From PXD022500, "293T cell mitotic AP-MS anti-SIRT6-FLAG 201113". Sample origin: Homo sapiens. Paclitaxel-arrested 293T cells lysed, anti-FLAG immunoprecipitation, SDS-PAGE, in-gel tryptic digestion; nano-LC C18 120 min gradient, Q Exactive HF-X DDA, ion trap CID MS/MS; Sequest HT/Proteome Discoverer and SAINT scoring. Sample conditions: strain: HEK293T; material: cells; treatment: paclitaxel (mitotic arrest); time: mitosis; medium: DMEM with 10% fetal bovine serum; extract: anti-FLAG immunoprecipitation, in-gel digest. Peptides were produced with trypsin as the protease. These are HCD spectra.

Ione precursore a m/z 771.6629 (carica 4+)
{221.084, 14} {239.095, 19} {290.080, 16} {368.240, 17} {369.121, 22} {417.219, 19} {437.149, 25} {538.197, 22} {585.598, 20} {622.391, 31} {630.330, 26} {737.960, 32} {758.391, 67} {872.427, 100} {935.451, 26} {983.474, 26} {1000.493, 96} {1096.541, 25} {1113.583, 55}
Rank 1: ATPLIQAVLGGSLVTC(cam)EFLLQNGANVNQR, weak
Neutral mass: 3082.622 Da
Fragment assignments: y3 +NQR 417.219, y5 +NV 630.330, y7 +GA 758.391, y8 +N 872.427, y9 +Q 1000.493, y10 +L 1113.583, y9-NH3 983.474, y10-NH3 1096.541, internal C(cam)E 290.080, internal C(cam)EF 437.149, internal TC(cam)EF 538.197, internal PLIQAV 622.391